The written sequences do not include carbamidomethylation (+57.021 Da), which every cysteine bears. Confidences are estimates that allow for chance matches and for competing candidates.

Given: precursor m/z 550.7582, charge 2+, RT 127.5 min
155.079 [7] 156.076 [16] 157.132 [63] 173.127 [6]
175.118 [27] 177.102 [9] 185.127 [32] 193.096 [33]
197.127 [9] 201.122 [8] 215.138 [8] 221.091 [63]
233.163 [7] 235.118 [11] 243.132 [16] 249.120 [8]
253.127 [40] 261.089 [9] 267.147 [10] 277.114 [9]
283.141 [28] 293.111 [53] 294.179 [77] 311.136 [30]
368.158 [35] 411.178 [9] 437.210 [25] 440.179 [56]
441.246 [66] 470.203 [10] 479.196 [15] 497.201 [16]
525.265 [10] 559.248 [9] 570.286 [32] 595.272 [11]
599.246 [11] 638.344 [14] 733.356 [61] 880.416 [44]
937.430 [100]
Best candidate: YGFYEFFK (almost certain, 99%)
PTMs: none; Monoisotopic mass: 1099.5015 Da; Mass error: +0.3 ppm; Explained intensity: 65%; Backbone bonds with an ion: 6 of 7; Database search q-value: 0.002; Observed mass: 1099.502 Da
Peak annotations:
mz,ion
193.096,a2
221.091,b2
249.120,internal EF-28
277.114,internal EF
283.141,internal FY-28
293.111,internal YE
294.179,y2
311.136,internal FY
368.158,b3
440.179,internal FYE
441.246,y3
497.201,internal GFYE
570.286,y4
733.356,y5
880.416,y6
937.430,y7

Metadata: The digest was prepared with trypsin. Note that the instrument was Q Exactive.